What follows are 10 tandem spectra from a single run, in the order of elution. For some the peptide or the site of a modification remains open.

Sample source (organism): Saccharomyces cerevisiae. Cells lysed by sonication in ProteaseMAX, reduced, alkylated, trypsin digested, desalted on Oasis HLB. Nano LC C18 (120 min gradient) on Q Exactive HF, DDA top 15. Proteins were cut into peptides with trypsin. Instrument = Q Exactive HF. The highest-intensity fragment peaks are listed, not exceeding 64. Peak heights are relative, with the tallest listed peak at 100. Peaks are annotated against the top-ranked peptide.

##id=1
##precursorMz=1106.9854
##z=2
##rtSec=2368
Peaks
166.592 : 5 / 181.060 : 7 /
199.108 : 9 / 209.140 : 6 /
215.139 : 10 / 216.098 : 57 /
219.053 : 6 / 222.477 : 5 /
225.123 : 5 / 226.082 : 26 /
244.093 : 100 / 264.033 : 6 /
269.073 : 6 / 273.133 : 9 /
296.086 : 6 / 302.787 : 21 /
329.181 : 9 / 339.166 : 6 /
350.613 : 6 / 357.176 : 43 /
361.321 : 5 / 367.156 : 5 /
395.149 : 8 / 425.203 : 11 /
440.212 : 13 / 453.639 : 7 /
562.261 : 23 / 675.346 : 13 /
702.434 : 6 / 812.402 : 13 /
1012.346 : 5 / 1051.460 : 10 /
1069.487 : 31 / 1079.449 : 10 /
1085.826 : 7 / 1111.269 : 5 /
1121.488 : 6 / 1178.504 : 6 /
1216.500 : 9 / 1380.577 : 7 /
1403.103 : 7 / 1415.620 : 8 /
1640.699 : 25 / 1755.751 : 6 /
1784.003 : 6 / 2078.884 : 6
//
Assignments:
425.20 → y(3)
562.26 → y(4)
675.35 → y(5)
812.40 → y(6)
1069.49 → y(8)
1640.70 → y(13)
244.09 → b(2)
357.18 → b(3)
226.08 → b(2)-H2O
339.17 → b(3)-H2O
440.21 → b(4)-H2O
216.10 → a(2)
329.18 → a(3)
215.14 → int IT
395.15 → int PC(+57.02)H
Candidates:
- NEITNPESEEPC(+57.02)HLHYDK as its M+1 isotope - 0.90

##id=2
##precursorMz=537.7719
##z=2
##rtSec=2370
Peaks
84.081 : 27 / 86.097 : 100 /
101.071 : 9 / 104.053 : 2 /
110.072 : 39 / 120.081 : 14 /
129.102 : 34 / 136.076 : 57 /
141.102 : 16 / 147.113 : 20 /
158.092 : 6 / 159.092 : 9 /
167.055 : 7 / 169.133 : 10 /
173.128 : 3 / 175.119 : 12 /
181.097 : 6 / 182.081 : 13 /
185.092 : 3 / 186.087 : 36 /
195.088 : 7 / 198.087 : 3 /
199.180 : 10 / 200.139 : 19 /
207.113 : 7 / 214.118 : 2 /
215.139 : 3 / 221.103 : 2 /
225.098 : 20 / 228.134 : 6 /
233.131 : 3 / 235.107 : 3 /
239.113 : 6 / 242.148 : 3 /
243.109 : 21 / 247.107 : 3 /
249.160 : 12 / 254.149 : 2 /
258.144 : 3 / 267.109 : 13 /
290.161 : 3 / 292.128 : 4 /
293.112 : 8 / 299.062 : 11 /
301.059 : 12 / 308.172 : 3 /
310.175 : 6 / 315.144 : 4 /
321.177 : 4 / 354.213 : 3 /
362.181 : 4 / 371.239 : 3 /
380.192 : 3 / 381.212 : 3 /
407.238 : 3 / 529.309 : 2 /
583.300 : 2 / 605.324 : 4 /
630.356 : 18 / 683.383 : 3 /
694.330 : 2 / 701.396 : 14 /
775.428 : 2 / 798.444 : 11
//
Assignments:
147.11 → y(1)
310.18 → y(2)
381.21 → y(3)
267.11 → b(2)
380.19 → b(3)
694.33 → b(5)
129.10 → y(1)-H2O
362.18 → b(3)-H2O
239.11 → a(2)
84.08 → K-NH3 immonium
86.10 → L/I immonium
101.07 → Q immonium
110.07 → H immonium
136.08 → Y immonium
159.09 → W immonium
Candidates:
- HEIWQAYK - 0.45

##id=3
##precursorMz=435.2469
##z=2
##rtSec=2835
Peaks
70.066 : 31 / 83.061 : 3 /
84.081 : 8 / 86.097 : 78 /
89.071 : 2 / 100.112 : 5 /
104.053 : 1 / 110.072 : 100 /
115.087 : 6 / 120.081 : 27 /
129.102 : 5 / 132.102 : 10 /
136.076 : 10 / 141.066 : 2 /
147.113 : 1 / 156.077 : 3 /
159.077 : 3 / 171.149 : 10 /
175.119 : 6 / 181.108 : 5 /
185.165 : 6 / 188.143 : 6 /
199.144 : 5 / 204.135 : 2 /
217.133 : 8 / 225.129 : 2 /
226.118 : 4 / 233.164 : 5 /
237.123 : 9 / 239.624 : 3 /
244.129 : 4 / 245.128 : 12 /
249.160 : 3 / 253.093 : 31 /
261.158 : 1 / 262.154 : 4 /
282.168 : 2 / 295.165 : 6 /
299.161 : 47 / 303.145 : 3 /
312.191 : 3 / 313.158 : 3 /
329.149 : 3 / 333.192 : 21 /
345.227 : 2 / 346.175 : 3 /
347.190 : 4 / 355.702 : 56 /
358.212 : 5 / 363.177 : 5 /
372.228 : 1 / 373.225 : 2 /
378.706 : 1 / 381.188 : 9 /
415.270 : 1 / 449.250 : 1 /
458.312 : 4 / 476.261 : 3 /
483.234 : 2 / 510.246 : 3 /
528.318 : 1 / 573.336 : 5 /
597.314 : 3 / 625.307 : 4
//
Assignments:
132.10 → y(1)
253.09 → b(2)
381.19 → b(3)
239.62 → b(4)^2+
625.31 → b(5)
313.16 → b(5)^2+
363.18 → b(3)-H2O
597.31 → a(5)
217.13 → int PF-CO
233.16 → int FL-CO
244.13 → int DK
245.13 → int PF
261.16 → int FL
358.21 → int PFL
373.23 → int KPF
70.07 → P immonium
84.08 → K-NH3 immonium
86.10 → L/I immonium
110.07 → H immonium
120.08 → F immonium
Candidates:
- HDKPFLL - 0.30

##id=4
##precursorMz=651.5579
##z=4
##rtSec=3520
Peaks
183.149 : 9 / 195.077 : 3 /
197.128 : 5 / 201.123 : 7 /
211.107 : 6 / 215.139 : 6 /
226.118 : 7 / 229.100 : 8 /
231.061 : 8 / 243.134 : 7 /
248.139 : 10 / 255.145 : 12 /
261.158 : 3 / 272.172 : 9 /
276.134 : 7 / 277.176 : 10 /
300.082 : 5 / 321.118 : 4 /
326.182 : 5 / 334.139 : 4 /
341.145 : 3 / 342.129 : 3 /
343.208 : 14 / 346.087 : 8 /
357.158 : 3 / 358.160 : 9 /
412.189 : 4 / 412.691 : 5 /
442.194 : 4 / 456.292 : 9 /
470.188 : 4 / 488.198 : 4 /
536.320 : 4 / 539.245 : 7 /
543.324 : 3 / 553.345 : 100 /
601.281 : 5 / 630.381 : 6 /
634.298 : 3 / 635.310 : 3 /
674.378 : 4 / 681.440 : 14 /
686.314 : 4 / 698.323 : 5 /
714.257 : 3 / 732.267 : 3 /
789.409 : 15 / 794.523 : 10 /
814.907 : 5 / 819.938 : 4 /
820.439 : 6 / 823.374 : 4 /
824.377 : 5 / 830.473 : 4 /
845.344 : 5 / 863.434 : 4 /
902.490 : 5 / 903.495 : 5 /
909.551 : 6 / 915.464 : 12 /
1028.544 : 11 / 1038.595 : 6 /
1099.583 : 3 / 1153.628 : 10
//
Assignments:
272.17 → y(2)
343.21 → y(3)
456.29 → y(4)
553.35 → y(5)
277.18 → y(5)^2+
681.44 → y(6)
794.52 → y(7)
909.55 → y(8)
1038.60 → y(9)
1153.63 → y(10)
819.94 → y(14)^2+
255.15 → y(2)-NH3
326.18 → y(3)-NH3
536.32 → y(5)-NH3
215.14 → int LE-CO
231.06 → int DD
243.13 → int LE
261.16 → int FL
334.14 → int DAF
346.09 → int DDD
358.16 → int LED
488.20 → int EDKD
820.44 → y(14)^2+ M+1
Candidates:
- EASNDDDAFLEDKDEDIKPIAPR - 0.90
Termini: one end was not made by the enzyme

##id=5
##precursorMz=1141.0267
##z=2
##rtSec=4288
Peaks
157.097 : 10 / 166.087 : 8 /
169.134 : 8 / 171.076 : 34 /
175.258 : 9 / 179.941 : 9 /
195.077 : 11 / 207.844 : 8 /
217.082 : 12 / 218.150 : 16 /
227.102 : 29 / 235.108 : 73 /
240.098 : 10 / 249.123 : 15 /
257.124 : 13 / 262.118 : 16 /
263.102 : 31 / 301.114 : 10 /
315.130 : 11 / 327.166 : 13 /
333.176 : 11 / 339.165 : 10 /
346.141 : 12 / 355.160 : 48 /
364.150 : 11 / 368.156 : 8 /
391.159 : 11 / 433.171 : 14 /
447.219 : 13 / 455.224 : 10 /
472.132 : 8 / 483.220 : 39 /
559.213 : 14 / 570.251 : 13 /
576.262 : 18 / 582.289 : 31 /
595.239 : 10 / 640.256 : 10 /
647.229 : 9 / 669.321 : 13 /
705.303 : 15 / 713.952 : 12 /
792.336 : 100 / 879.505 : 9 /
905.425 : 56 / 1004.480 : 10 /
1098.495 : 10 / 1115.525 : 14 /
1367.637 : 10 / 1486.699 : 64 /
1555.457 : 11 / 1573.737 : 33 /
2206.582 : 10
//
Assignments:
218.15 → y(2)
333.18 → y(3)
447.22 → y(4)
576.26 → y(5)
705.30 → y(6)
792.34 → y(7)
905.43 → y(8)
1004.48 → y(9)
1486.70 → y(13)
1573.74 → y(14)
263.10 → b(2)
364.15 → b(3)
595.24 → b(6)
1115.53 → y(10)-NH3
346.14 → b(3)-H2O
433.17 → b(4)-H2O
235.11 → a(2)
217.08 → int SE
227.10 → int PE
249.12 → int FT
257.12 → int QQ
301.11 → int NDA
355.16 → int PEQ
483.22 → int PEQQ
582.29 → int PEQQV
Candidates:
- DFTSGSISPEQQVISEENDAK - 0.99
Termini: one end was not made by the enzyme

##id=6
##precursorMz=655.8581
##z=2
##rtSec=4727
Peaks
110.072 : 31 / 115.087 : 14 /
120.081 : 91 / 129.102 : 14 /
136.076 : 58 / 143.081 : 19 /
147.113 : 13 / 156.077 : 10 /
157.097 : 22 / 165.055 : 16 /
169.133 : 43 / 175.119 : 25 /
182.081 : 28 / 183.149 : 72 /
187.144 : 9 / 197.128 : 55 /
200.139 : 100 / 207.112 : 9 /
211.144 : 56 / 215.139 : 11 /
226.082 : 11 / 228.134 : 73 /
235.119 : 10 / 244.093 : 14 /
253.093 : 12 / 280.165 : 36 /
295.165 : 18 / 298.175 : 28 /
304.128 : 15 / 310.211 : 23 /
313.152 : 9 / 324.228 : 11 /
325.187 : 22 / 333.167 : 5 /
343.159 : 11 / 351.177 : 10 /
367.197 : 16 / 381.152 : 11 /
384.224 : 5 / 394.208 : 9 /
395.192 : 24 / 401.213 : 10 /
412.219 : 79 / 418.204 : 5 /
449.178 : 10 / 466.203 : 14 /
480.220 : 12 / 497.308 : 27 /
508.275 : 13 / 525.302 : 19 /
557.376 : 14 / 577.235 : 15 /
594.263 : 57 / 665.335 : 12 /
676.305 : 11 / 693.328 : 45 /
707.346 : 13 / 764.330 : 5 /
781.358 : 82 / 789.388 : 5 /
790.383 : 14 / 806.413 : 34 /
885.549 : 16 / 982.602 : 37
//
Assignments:
182.08 → y(1)
295.17 → y(2)
351.18 → b(3)
466.20 → b(4)
594.26 → b(5)
693.33 → b(6)
806.41 → b(7)
333.17 → b(3)-H2O
449.18 → b(4)-NH3
577.24 → b(5)-NH3
676.31 → b(6)-NH3
789.39 → b(7)-NH3
665.34 → a(6)
310.21 → int VLP
324.23 → int LPI
343.16 → int DQV
381.15 → int HDQ
480.22 → int HDQV
110.07 → H immonium
136.08 → Y immonium
Candidates:
- VNHDQVLPILY - 0.99
Termini: one end was not made by the enzyme

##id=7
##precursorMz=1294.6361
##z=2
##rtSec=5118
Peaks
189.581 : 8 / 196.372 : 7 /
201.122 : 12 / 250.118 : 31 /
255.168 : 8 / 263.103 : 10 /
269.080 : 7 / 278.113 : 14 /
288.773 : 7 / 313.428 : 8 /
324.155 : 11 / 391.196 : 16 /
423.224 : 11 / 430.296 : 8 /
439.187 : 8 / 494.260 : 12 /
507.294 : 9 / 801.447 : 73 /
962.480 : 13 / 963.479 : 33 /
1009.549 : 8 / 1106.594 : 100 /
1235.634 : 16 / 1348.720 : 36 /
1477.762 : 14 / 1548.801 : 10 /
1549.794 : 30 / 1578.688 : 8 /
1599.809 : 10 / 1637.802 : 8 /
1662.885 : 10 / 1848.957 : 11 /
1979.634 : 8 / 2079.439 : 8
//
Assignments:
801.45 → y(7)
1009.55 → y(9)
1106.59 → y(10)
1235.63 → y(11)
1348.72 → y(12)
1477.76 → y(13)
1548.80 → y(14)
278.11 → b(2)
391.20 → b(3)
250.12 → a(2)
201.12 → int SL
1549.79 → y(14) M+1
Candidates:
- NYLGEYGELAELEPAHPSESLLR as its M+1 isotope - 0.90

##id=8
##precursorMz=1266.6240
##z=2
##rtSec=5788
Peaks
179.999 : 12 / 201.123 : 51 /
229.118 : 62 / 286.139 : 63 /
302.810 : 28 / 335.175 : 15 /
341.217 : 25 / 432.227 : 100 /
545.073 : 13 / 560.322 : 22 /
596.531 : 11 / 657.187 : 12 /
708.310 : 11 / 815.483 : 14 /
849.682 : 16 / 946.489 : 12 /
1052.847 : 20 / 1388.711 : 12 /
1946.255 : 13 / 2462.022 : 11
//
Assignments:
335.18 → y(3)
432.23 → y(4)
560.32 → y(5)
815.48 → y(8)
229.12 → b(2)
286.14 → b(3)
201.12 → a(2)
Candidates:
- DLGITEDSQVDWDELAALKPGMK as its M+1 isotope - 0.90

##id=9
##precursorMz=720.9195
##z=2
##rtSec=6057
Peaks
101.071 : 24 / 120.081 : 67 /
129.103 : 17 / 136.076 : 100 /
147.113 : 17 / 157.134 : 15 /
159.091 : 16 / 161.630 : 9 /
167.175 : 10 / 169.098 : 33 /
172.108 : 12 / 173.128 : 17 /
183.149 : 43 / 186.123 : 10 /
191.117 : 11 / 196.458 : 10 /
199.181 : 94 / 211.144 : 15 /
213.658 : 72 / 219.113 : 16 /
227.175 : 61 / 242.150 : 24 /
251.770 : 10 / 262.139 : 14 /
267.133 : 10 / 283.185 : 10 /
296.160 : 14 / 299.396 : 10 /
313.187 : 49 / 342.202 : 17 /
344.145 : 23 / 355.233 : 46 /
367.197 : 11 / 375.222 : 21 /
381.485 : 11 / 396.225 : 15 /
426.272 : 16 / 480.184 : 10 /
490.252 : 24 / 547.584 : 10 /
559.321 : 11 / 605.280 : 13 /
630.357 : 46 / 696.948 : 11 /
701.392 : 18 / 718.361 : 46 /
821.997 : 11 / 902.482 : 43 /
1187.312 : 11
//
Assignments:
147.11 → y(1)
262.14 → y(2)
375.22 → y(3)
490.25 → y(4)
605.28 → y(5)
718.36 → y(6)
902.48 → y(8)
227.18 → b(2)
355.23 → b(3)
426.27 → b(4)
129.10 → y(1)-H2O
199.18 → a(2)
313.19 → int IQA
342.20 → int LLD
344.15 → int LDD
101.07 → Q immonium
Candidates:
- IIQAIALLDDLDK - 0.99
Termini: one end was not made by the enzyme

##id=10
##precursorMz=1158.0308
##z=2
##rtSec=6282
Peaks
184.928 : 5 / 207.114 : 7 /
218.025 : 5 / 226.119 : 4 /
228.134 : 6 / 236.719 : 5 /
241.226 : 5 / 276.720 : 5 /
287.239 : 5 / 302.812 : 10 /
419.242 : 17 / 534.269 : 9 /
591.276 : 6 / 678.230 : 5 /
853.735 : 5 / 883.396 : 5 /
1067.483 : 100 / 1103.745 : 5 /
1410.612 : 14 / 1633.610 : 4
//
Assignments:
419.24 → y(3)
534.27 → y(4)
883.40 → y(7)
1067.48 → y(9)
1410.61 → y(12)
207.11 → a(2)
228.13 → int LN
Candidates:
- SFTDLNNIIDDPSFSDDMIR - 0.90
Termini: one end was not made by the enzyme